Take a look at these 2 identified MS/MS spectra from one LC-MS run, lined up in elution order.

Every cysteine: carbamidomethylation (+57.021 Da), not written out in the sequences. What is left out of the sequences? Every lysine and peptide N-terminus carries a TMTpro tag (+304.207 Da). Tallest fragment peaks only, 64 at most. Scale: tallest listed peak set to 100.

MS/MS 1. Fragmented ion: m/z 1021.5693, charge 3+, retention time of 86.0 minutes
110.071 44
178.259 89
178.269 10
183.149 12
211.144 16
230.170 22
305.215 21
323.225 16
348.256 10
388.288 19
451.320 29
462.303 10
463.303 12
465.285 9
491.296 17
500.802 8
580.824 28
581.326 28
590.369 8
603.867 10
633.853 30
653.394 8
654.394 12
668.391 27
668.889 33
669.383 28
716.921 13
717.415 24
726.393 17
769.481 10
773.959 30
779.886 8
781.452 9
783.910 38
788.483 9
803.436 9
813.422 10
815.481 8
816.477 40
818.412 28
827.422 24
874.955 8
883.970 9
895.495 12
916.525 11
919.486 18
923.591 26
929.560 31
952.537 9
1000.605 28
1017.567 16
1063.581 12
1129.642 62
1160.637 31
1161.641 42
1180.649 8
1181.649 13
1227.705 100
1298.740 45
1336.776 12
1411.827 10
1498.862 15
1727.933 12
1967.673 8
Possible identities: {"WKPWEPLVEEPPANQW[+15.9949]K": "90%"}
Fragment assignments:
110.071 44 ?
178.259 89 ?
178.269 10 ?
183.149 12 ?
211.144 16 ?
230.170 22 ?
305.215 21 cleaved tag
323.225 16 ?
348.256 10 ?
388.288 19 ?
451.320 29 y1
462.303 10 b2^2
463.303 12 a1
465.285 9 ?
491.296 17 b1
500.802 8 ?
580.824 28 y7^2
581.326 28 y7^2 M+1
590.369 8 ?
603.867 10 b4^2
633.853 30 ?
653.394 8 y2
654.394 12 ?
668.391 27 b5^2
668.889 33 b5^2 M+1
669.383 28 ?
716.921 13 b6^2
717.415 24 ?
726.393 17 ?
769.481 10 ?
773.959 30 ?
779.886 8 ?
781.452 9 y3
783.910 38 ?
788.483 9 ?
803.436 9 ?
813.422 10 ?
815.481 8 ?
816.477 40 ?
818.412 28 ?
827.422 24 ?
874.955 8 ?
883.970 9 ?
895.495 12 y4
916.525 11 ?
919.486 18 ?
923.591 26 b2
929.560 31 ?
952.537 9 ?
1000.605 28 ?
1017.567 16 ?
1063.581 12 y6
1129.642 62 ?
1160.637 31 y7
1161.641 42 y7 M+1
1180.649 8 ?
1181.649 13 ?
1227.705 100 ?
1298.740 45 ?
1336.776 12 ?
1411.827 10 ?
1498.862 15 ?
1727.933 12 y12
1967.673 8 ?

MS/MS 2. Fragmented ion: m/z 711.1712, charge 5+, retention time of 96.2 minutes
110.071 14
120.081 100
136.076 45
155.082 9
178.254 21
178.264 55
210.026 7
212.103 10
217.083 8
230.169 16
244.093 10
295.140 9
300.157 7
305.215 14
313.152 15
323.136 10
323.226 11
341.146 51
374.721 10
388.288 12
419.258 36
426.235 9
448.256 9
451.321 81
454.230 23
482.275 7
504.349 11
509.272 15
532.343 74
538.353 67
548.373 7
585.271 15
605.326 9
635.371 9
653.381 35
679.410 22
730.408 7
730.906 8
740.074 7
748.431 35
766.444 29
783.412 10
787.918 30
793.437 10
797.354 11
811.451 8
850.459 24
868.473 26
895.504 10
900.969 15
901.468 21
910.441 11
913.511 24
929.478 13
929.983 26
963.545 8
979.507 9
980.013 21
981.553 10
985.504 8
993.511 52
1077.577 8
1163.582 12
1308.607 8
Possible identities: {"NIFSFYLNRDPEGQPGGELMLGGTDSK selected as M+1": "99%"}
Fragment assignments:
110.071 14 ?
120.081 100 imm. F
136.076 45 imm. Y
155.082 9 int(PG)
178.254 21 ?
178.264 55 ?
210.026 7 ?
212.103 10 int(PGG)
217.083 8 int(TD)
230.169 16 ?
244.093 10 int(GGE)
295.140 9 ?
300.157 7 int(GEL)
305.215 14 cleaved tag
313.152 15 ?
323.136 10 ?
323.226 11 ?
341.146 51 int(PGGE)
374.721 10 ?
388.288 12 ?
419.258 36 b1
426.235 9 ?
448.256 9 ?
451.321 81 y1
454.230 23 int(PGGEL)
482.275 7 y7-18^2
504.349 11 a2
509.272 15 ?
532.343 74 b2
538.353 67 y2
548.373 7 ?
585.271 15 int(PGGELM)
605.326 9 ?
635.371 9 y3-18
653.381 35 y3
679.410 22 b3
730.408 7 b9^2
730.906 8 b9^2 M+1
740.074 7 ?
748.431 35 b4-18
766.444 29 b4
783.412 10 y13^2
787.918 30 b10^2
793.437 10 y5-18
797.354 11 ?
811.451 8 y5
850.459 24 y6-18
868.473 26 y6
895.504 10 b5-18
900.969 15 b12^2
901.468 21 b12^2 M+1
910.441 11 ?
913.511 24 b5
929.478 13 b13^2
929.983 26 b13^2 M+1
963.545 8 y7-18
979.507 9 ?
980.013 21 ?
981.553 10 y7
985.504 8 ?
993.511 52 b14^2
1077.577 8 ?
1163.582 12 b18^2
1308.607 8 ?

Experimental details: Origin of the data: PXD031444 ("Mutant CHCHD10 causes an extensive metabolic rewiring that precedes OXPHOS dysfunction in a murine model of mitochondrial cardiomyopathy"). The sample was prepared from Mus musculus. Recorded for this sample: material: heart. Protease for the digest: trypsin. Mass spectrometer: Orbitrap Fusion Lumos. Fragmentation method: HCD.